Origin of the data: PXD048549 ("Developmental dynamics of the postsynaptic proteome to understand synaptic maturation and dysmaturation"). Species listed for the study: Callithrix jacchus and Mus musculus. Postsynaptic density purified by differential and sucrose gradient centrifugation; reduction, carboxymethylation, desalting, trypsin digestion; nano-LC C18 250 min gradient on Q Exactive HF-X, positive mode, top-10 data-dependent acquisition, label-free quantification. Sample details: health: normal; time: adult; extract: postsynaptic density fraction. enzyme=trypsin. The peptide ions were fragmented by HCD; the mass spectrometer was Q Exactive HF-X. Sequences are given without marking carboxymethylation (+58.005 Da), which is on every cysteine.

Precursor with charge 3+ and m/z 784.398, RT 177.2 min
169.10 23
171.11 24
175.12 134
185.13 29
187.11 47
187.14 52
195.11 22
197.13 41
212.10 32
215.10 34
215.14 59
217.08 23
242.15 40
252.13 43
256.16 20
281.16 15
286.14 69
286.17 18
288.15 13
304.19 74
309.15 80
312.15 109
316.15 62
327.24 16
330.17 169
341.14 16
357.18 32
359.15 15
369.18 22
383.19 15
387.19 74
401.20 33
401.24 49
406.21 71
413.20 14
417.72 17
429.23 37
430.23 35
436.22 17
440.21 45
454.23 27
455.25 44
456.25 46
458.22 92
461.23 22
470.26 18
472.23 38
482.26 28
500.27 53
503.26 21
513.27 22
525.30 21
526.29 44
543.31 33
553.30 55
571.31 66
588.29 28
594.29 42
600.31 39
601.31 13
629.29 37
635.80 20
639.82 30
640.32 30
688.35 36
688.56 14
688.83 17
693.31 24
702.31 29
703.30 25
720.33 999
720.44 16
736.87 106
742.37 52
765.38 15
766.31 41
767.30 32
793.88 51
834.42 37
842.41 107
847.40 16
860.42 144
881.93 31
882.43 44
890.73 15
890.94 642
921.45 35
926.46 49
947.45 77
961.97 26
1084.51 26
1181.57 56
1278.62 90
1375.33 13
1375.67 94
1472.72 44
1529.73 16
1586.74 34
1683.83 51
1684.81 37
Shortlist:
- LTDVAAPPGGPPPPHSPYSGPPSR: near certain
Mods: none
Chemical formula: C106H159N29O32
Backbone bonds with an ion: 19 of 23
Protein match: SRC kinase signaling inhibitor 1 (SRCIN1, F7FFT2)
Stretches of unproven order: L1-T2, P17-Y18, P21-S23
Explained peaks: y18++ at 890.94; b3 at 330.17; y8 at 860.42; y1 at 175.12; b3-H2O at 312.15; y17++ at 842.41; y14++ at 736.87; y13 at 1375.67; y12 at 1278.62; internal PPGG at 309.15; y9 at 947.45; internal TDVA at 387.19; internal PPGGP at 406.21; internal DVA at 286.14; b6 at 571.31; internal TDV at 316.15; b2 at 215.14; y11 at 1181.57; b6-H2O at 553.30; b5 at 500.27; a2 at 187.14; y17 at 1683.83; y16++ at 793.88; y19++ at 926.46; a4 at 401.24; internal DV-CO at 187.11; y4 at 456.25; y14 at 1472.72; y18-NH3++ at 882.43; internal PPG at 252.13; b2-H2O at 197.13; internal VAA at 242.15; y6 at 600.31; b4 at 429.23; y13++ at 688.35; internal DV at 215.10; a6 at 543.31; internal DVAA at 357.18; internal PGG at 212.10; y18-H2O++ at 881.93; y12++ isotope at 640.32; y12++ at 639.82; b5-H2O at 482.26; y20++ at 961.97; y10 at 1084.51; internal VA at 171.11; internal TD at 217.08; internal AP at 169.10; y5 at 513.27; internal PP at 195.11; internal PPGGPP at 503.26; y15 at 1529.73; y15++ at 765.38